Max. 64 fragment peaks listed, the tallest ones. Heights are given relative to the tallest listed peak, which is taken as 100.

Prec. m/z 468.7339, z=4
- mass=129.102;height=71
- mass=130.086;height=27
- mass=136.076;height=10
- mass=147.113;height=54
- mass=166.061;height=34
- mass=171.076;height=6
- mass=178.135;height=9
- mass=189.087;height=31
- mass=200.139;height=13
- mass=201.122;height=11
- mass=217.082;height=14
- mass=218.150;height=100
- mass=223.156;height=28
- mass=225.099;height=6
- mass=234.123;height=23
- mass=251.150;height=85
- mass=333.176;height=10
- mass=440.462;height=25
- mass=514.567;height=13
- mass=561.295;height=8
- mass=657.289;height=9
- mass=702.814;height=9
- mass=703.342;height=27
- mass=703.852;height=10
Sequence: LHSESEDRKTGADLDAK, high
Chemical formula: C76H126N24O31
Theoretical neutral mass: 1870.9021 Da
Precursor mass error: +2.4 ppm
Neutral mass: 1870.906 Da
Order not fixed by the main ion series: S3-E4, S5-L14
Explained peaks: y1-H2O = 129.10 | y1-NH3 = 130.09 | y1 = 147.11 | int SE-CO = 189.09 | y2-H2O = 200.14 | y2-NH3 = 201.12 | int SE = 217.08 | y2 = 218.15 | a2 = 223.16 | int HS = 225.10 | b2 = 251.15 | y3 = 333.18 | y16++++ = 440.46 | y13++ = 703.34

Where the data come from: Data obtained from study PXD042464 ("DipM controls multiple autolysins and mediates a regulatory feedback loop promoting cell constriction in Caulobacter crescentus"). This sample is of Caulobacter vibrioides origin. The study maps protein interaction partners of the cell-division regulator DipM and its autolysin targets in Caulobacter crescentus by crosslinking co-immunoprecipitation and mass spectrometry. These runs belong to the SdpA-FLAG bait experiment, in which the FLAG-tagged lytic transglycosylase SdpA is compared with an untagged SdpA control strain. Digestion was done with trypsin. Data were collected with HCD fragmentation on Q Exactive Plus.